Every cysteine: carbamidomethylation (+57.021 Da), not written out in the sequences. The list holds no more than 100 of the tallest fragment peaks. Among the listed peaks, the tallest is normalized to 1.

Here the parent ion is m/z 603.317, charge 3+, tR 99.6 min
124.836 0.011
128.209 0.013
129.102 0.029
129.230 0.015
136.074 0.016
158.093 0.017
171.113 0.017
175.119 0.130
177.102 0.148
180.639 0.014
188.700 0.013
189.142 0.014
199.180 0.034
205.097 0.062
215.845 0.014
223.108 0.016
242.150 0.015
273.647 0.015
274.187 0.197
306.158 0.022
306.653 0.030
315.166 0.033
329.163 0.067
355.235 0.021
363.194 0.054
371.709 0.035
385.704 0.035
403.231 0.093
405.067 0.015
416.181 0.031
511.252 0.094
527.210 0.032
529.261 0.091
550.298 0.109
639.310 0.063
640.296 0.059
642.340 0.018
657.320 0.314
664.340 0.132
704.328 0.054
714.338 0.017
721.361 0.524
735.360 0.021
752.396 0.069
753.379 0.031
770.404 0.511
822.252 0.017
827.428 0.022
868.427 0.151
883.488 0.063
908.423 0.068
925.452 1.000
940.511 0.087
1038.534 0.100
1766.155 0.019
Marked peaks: y(1)-NH3 = 158.09; IG internal = 171.11; y(1) = 175.12; GF-CO internal = 177.10; GF internal = 205.10; IQ internal = 242.15; y(2) = 274.19; b(6)++ = 329.16; IQL internal = 355.24; b(7)++ = 385.70; y(3) = 403.23; b(4) = 416.18; b(5)-H2O = 511.25; b(5) = 529.26; y(4) = 550.30; b(6)-H2O = 639.31; b(6)-NH3 = 640.30; b(6) = 657.32; y(5) = 664.34; y(6) = 721.36; b(7)-H2O = 752.40; b(7)-NH3 = 753.38; b(7) = 770.40; y(7) = 868.43; b(8) = 883.49; y(8)-NH3 = 908.42; y(8) = 925.45; b(9) = 940.51; y(9) = 1038.53
Putative IDs: {"N(deam)GDKIQLIGFGNFEVR": "secure, 98%"}
Modified residues: deamidation on N1
Monoisotopic mass: 1806.9264 Da
Backbone bonds with an ion: 12 of 15
Protein's organism: Bacillus subtilis
Order not fixed by the main ion series: N1-K4

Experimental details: Species listed for the study: Escherichia coli and Bacillus subtilis subsp. subtilis 6051-HGW. Cell pellets lysed in SDS/DTT buffer at 95 °C, FASP tryptic digestion; 400-800 ng peptides on C18 precolumn and 50 cm PepMap C18 column, 140 min gradient, Q Exactive Plus, MS1 resolution 70,000, data-dependent MS/MS. Recorded for this sample: strain: ATCC 6051; material: cells; medium: Bacillus minimal medium with glucose; treatment: glucose-2-13C labeling; dose: 0% 13C2 glucose (natural abundance). Cleaved with trypsin. Acquisition details: instrument Q Exactive Plus, fragmentation HCD.